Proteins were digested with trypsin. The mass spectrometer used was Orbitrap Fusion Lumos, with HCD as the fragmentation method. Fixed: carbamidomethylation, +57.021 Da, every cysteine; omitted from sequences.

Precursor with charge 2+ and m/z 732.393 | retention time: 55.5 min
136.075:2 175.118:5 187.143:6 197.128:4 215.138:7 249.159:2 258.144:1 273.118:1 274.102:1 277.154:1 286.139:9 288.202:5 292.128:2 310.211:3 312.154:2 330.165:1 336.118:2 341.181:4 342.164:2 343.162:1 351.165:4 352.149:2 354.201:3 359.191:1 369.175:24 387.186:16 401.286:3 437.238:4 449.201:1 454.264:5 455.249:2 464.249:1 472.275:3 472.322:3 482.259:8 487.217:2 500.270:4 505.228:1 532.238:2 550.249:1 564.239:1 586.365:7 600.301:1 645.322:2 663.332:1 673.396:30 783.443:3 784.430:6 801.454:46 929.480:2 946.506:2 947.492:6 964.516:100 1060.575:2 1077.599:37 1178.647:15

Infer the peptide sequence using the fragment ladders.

Precursor record: m/z 732.393 | charge 2+ | neutral mass 1462.771 Da.

The y series is read from the C-terminus and starts from water plus a proton (19.018):
y1 175.118: +156.100 = R
y2 288.202: +113.084 = L/I
y3 401.286: +113.084 = L/I
y4 472.322: +71.036 = A
y5 586.365: +114.043 = N
y6 673.396: +87.031 = S
y7 801.454: +128.058 = Q
y8 964.516: +163.062 = Y
y9 1077.599: +113.083 = L/I
y10 1178.647: +101.048 = T
Subtract the last y ion from the whole peptide (MH+): 285.13 = a gap that fits E + R, or V + W (order open)

b series, N-terminal end first, starting from the mass of a proton (1.007):
b? 286.139: +285.132 = a gap that fits E + R, or V + W (order open)
b? 387.186: +101.047 = T
b? 500.270: +113.084 = L/I
b? 663.332: +163.062 = Y

Putting the steps together: [285.132 Da]TLYQSNALLR. This is not a full sequence. L stands for leucine or isoleucine, which have the same mass.

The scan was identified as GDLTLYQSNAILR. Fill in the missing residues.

The gap of 285.132 is GDL, calculated 285.132.
Calculated mass 1462.778 Da; observed 1462.771 Da.

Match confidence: near certain
Interpreted peaks: 136.075 Imm-Y; 175.118 y1; 187.143 LT-CO internal; 197.128 LT-H2O internal; 215.138 LT internal; 249.159 LY-CO internal; 258.144 a3; 273.118 SNA internal; 277.154 LY internal; 286.139 b3; 288.202 y2; 292.128 YQ internal; 312.154 DLT-H2O internal; 330.165 DLT internal; 359.191 a4; 369.175 b4-H2O; 387.186 b4; 401.286 y3; 472.275 a5; 472.322 y4; 482.259 b5-H2O; 500.270 b5; 586.365 y5; 645.322 b6-H2O; 663.332 b6; 673.396 y6; 783.443 y7-H2O; 784.430 y7-NH3; 801.454 y7; 946.506 y8-H2O; 947.492 y8-NH3; 964.516 y8; 1060.575 y9-NH3; 1077.599 y9; 1178.647 y10